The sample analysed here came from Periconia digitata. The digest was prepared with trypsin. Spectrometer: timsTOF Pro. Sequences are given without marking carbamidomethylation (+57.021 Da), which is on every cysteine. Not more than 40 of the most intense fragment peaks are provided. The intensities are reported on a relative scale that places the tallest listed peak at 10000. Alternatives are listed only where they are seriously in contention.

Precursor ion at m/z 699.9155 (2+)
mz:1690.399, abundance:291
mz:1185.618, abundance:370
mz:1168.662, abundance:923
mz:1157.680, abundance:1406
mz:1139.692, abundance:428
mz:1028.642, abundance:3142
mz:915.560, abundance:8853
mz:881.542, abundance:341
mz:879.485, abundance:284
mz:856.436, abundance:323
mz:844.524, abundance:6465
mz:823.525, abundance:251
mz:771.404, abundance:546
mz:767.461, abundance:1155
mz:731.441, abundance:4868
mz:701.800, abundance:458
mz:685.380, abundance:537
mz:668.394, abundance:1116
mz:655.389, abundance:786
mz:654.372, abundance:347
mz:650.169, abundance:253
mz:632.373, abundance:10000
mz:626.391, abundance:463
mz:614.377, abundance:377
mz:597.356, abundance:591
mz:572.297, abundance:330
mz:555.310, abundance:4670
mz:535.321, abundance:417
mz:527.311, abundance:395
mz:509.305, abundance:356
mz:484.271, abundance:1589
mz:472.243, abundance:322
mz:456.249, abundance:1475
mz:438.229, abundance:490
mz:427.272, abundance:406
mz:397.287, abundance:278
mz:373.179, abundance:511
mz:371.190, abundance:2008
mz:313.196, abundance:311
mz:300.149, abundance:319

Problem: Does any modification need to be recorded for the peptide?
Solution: None to report.

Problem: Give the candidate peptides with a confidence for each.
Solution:
#1 AAVELAIVPQFLK 0.99

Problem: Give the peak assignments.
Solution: {"371.190": "b4", "484.271": "b5", "535.321": "y4", "555.310": "b6", "632.373": "y5", "655.389": "y12-H2O^2", "668.394": "b7", "731.441": "y6", "767.461": "b8", "844.524": "y7", "915.560": "y8", "1028.642": "y9", "1157.680": "y10"}

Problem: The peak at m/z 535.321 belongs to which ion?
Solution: You are looking at y4 at m/z 535.321, which corresponds to the last 4 residues (QFLK), charge 1+.

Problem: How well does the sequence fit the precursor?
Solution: The theoretical m/z is 699.9214, which gives an error of -8.4 ppm.